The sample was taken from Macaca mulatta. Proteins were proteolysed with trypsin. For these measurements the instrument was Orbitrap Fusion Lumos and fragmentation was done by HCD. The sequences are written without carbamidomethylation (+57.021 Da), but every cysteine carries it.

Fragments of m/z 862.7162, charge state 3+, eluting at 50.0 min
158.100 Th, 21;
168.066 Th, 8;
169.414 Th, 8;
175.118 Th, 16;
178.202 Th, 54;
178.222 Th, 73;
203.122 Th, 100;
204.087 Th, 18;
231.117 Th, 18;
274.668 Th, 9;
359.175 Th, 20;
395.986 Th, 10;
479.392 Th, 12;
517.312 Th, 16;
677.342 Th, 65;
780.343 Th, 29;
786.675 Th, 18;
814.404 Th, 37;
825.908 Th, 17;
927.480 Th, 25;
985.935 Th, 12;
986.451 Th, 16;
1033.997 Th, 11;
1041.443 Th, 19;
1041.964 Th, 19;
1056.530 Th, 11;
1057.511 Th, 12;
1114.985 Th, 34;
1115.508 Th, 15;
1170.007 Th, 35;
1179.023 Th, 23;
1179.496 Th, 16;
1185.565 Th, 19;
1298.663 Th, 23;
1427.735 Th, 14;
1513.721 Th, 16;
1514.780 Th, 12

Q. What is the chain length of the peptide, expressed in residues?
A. 21 residues long.

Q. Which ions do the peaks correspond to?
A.
| m/z | ion |
|---|---|
| 175.118 | y1 |
| 203.122 | a2 |
| 231.117 | b2 |
| 359.175 | b3 |
| 517.312 | y5 |
| 677.342 | y6 |
| 814.404 | y7 |
| 825.908 | y14^2+ |
| 927.480 | y8 |
| 985.935 | y16^2+ |
| 1041.443 | y17-NH3^2+ |
| 1056.530 | y9 |
| 1170.007 | y19-NH3^2+ |
| 1185.565 | y10 |
| 1298.663 | y11 |

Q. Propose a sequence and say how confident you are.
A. MVQEQCCHSQLEELHCATGIR
Estimated probability: 99%
Other contenders: none close